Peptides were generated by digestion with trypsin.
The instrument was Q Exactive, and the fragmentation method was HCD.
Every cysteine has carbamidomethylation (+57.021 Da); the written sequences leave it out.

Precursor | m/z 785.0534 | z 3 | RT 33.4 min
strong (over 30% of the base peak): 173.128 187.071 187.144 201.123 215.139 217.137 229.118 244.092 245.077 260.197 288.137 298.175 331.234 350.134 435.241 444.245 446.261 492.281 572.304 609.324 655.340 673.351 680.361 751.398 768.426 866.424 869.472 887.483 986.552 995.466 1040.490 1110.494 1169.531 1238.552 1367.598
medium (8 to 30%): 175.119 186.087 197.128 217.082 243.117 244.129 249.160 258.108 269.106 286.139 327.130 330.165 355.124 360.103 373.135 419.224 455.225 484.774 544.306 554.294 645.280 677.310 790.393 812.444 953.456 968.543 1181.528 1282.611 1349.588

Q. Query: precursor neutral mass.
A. First m/z − 1.00728, then × 3: 2352.138 Da.

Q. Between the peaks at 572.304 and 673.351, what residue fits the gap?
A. Gap of 101.047 observed, consistent with residue mass 101.048 for threonine (T).

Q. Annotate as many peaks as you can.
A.
y8: 866.42
y12: 1238.55
b8-H2O: 869.47
y10: 1110.49
y6: 680.36
y4: 446.26
y7: 751.40
y5: 609.32
b8: 887.48
internal TV: 201.12
b6: 673.35
b8-H2O 2+: 435.24
b5: 572.30
internal TV-CO: 173.13
y13: 1367.60
y3: 331.23
internal TI-CO: 187.14
y9: 995.47
b9: 986.55
internal EG: 187.07
internal TI: 215.14
internal DE: 245.08
y2: 260.20
b8 2+: 444.25
internal VE: 229.12
b7-H2O: 768.43
b6-H2O: 655.34
internal DQ: 244.09
internal AYD: 350.13
y11: 1181.53
b5-H2O: 554.29
b2: 244.13
internal DED: 360.10
internal EGAD: 373.14
internal TI-H2O: 197.13
internal DE-CO: 217.08
internal VEG: 286.14
internal EGA: 258.11
internal TVE: 330.17
y13-H2O: 1349.59
b9-H2O: 968.54
b9-H2O 2+: 484.77
a5: 544.31
b4-H2O: 455.23

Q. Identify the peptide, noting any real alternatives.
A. {"KDQTVTITVEGADEDAAYDALK": "99%"}

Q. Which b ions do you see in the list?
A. b2, b5, b6, b8 and b9.